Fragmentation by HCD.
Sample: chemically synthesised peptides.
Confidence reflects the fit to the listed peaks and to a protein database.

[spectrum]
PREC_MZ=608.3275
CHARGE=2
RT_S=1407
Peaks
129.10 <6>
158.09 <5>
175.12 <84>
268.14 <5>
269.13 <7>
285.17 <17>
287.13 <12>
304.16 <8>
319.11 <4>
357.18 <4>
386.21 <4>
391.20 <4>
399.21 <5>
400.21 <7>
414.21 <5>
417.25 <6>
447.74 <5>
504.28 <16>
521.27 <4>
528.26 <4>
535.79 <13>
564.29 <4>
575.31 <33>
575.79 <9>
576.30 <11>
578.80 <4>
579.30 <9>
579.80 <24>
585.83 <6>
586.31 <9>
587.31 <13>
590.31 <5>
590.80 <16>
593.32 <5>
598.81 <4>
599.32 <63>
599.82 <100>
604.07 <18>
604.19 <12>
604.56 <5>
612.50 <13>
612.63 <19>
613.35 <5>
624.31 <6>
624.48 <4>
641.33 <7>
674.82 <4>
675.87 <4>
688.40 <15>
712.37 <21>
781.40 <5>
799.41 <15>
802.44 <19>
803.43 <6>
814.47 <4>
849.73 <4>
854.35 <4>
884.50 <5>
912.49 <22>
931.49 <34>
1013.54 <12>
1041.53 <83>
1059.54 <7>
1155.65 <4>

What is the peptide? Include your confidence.
AGRENLASLER, high

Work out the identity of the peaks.
158.09: y1-NH3, 175.12: y1, 268.14: b3-NH3, 285.17: b3, 287.13: y2-NH3, 304.16: y2, 357.18: ENL internal, 386.21: a4, 391.20: b8-H2O^2, 400.21: b8^2, 414.21: b4, 417.25: y3, 447.74: b9-H2O^2, 504.28: y4, 521.27: b10^2, 528.26: b5, 535.79: y9-NH3^2, 564.29: y10-NH3^2, 575.31: y5, 599.32: precursor-H2O^2, 599.82: precursor-NH3^2, 624.31: b6-NH3, 641.33: b6, 688.40: y6, 712.37: b7, 781.40: b8-H2O, 799.41: b8, 802.44: y7, 884.50: a9, 912.49: b9, 931.49: y8, 1013.54: a10, 1041.53: b10

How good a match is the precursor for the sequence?
Theory gives m/z 608.3257; the error is then +3.0 ppm.